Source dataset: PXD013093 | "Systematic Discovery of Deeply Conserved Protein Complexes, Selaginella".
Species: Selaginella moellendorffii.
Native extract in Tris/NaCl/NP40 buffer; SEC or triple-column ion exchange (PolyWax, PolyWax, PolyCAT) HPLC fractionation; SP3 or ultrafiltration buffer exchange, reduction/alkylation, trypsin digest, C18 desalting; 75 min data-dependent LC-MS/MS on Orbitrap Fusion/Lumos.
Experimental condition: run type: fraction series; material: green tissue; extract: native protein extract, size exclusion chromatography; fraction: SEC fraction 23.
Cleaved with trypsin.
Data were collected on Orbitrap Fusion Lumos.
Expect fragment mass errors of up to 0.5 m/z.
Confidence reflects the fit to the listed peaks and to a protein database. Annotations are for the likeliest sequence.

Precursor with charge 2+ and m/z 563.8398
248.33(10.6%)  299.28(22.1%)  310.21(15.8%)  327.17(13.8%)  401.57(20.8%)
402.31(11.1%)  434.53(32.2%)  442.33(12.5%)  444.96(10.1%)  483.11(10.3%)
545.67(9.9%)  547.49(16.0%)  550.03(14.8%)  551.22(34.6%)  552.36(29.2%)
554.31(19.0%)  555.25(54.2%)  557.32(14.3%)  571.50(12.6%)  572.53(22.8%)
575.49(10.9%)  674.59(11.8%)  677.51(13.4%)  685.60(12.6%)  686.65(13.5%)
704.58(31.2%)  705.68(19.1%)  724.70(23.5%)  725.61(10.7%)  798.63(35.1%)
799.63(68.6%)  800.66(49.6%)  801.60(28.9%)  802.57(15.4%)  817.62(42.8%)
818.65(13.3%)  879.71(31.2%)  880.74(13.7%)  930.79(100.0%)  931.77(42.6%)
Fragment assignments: 248.33 is y2; 575.49 is y5; 704.58 is y6; 817.62 is y7; 930.79 is y8; 310.21 is b3; 879.71 is b8; 555.25 is p-H2O(2+); 818.65 is y7 iso1; 880.74 is b8 iso1; 931.77 is y8 iso1
Best hit: PVLIELVDTK
Confidence in the match: 0.99
Alternative assignments: n/a
Theoretical neutral mass: 1125.6645 Da
Bond coverage: 5 of 9
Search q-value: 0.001
Observed mass: 1125.665 Da